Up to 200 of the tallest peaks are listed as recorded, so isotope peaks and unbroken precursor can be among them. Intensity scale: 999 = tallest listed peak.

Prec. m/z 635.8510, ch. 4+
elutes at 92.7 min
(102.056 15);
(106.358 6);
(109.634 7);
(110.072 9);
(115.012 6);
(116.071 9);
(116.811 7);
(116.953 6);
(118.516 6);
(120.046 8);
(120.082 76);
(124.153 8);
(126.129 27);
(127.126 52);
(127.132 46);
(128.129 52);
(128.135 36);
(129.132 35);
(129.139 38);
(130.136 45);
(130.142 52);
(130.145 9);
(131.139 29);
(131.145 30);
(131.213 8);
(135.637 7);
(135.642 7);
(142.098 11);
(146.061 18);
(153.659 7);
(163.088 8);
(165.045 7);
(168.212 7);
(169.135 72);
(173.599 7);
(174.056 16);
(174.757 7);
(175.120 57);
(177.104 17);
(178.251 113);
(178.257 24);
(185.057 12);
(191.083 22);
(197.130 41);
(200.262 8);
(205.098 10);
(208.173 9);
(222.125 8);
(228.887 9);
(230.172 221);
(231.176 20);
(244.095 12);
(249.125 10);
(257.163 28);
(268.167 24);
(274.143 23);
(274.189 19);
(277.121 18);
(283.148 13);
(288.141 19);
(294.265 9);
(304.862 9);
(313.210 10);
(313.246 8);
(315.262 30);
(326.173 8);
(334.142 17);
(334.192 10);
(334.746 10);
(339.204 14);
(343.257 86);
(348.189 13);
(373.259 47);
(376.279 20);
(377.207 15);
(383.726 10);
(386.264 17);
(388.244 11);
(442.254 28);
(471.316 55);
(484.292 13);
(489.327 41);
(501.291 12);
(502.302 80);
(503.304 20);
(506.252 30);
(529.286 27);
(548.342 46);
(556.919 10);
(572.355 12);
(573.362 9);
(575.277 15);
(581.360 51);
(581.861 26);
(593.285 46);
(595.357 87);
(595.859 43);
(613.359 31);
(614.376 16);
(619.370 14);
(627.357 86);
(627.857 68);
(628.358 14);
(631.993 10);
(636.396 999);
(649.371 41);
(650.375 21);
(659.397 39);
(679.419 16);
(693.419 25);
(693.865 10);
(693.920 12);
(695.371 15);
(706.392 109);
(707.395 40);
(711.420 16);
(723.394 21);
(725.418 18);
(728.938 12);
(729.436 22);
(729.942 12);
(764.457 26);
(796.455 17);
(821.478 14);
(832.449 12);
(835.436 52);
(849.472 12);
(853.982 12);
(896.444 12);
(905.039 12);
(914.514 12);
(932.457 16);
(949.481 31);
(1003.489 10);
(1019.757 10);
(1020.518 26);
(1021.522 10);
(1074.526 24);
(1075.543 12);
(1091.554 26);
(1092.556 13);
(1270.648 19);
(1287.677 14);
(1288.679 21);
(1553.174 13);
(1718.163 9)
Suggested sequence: [TMT6plex]-M[Oxidation]ESIW[Trp->Kynurenin]K[TMT6plex]PVAANEGFEVVR [0.90]
Modifications: a TMT 6/10/11-plex tag on the N-terminus, oxidation on M1, oxidation to kynurenine on W5 and a TMT 6/10/11-plex tag on K6
Theoretical neutral mass: 2539.3510 Da
Error: +9.4 ppm
Bond coverage: 15 of 17
Protein: Swt1-like HEPN domain-containing protein (Dhaf_0639, B8FV58)
Measured neutral mass: 2539.375 Da
Ion assignments:
- 230.172: tag ion
- 706.392: y6
- 627.357: b6^2
- 502.302: y4
- 120.082: F immonium
- 627.857: b6^2 13C
- 175.120: y1
- 127.126: tag reporter
- 128.129: tag reporter
- 835.436: y7
- 130.142: tag reporter
- 373.259: y3
- 127.132: tag reporter
- 593.285: b3
- 130.136: tag reporter
- 649.371: y5
- 707.395: y6 13C
- 129.139: tag reporter
- 128.135: tag reporter
- 129.132: tag reporter
- 949.481: y8
- 506.252: b2
- 131.145: tag reporter
- 131.139: tag reporter
- 442.254: b2-CH4SO
- 257.163: y2-NH3
- 126.129: tag reporter
- 529.286: b3-CH4SO
- 1020.518: y9
- 1091.554: y10
- 268.167: int PVA
- 1074.526: y10-NH3
- 1288.679: y12 13C
- 650.375: y5 13C
- 503.304: y4 13C
- 231.176: tag ion 13C
- 1270.648: y12-NH3
- 274.189: y2
- 725.418: b8^2
- 334.142: int EGF
- 796.455: b10^2
- 932.457: y8-NH3
- 575.277: b3-H2O
- 102.056: E immonium
- 377.207: b1
- 1287.677: y12
- 339.204: int PVAA
- 628.358: b6^2 13C2
- 484.292: y4-H2O
- 1092.556: y10 13C
- 896.444: b5
- 832.449: b5-CH4SO
- 1021.522: y9 13C
- 1003.489: y9-NH3
- 130.145: tag reporter

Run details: Origin (species): Desulfitobacterium hafniense DCB-2. Recorded for this sample: strain: DCB-2; material: cells; extract: OFF-Gel peptide fraction; fraction: 03. The proteins underwent trypsin digestion. Recorded with HCD fragmentation (instrument: Orbitrap Fusion Lumos).